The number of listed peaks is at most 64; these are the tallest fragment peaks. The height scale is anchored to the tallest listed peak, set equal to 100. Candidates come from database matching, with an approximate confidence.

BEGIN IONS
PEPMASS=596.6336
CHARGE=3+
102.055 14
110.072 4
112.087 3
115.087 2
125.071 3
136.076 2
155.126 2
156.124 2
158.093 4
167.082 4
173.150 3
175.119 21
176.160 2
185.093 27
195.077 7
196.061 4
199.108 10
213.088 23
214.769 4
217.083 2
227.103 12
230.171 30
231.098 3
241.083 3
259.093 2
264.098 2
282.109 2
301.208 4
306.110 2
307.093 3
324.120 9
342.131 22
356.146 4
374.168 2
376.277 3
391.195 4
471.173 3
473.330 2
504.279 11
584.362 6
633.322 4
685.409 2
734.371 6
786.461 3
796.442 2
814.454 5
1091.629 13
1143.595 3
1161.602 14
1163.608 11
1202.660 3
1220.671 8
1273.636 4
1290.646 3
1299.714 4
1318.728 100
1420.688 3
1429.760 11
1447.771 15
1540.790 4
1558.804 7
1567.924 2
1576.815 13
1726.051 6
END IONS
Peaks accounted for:
  175.119 y1
  391.195 y3
  504.279 y4
  633.322 y5
  734.371 y6
  1091.629 y7
  1220.671 y8
  213.088 b2
  342.131 b3
  471.173 b4
  158.093 y1-NH3
  374.168 y3-NH3
  1202.660 y8-H2O
  1299.714 y9-H2O
  195.077 b2-H2O
  324.120 b3-H2O
  185.093 a2
  356.146 internal-PEE
  584.362 internal-PEK(+229.16)
  685.409 internal-PEK(+229.16)T
  814.454 internal-PEK(+229.16)TE
  102.055 immonium E
  112.087 immonium R-NH3
  230.171 cleaved tag
Putative peptide: DPEEPEK(+229.16)TELSER
Chance of being right: 0.99
Elemental formula: C72[13C]4H123N18[15N]O30
Calculated mass: 1786.8788 Da
Backbone bonds with an ion: 10 of 12
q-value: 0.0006
Taxon: Homo sapiens

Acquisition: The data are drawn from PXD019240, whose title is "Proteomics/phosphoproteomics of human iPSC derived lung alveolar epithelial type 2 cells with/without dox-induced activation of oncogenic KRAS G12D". Organism: Homo sapiens. Recorded for this sample: strain: iPSC line with NKX2-1 GFP and SFTPC tdTomato reporters; material: iPSC-derived alveolar epithelial type 2 cells; genotype: doxycycline-inducible KRAS G12D in AAVS1; extract: whole proteome; tmt mix: doxycycline vs vehicle. The proteins had been digested by trypsin. Source instrument: Q Exactive HF-X. Fragments with a clear isotope pattern were recalculated as singly charged ions.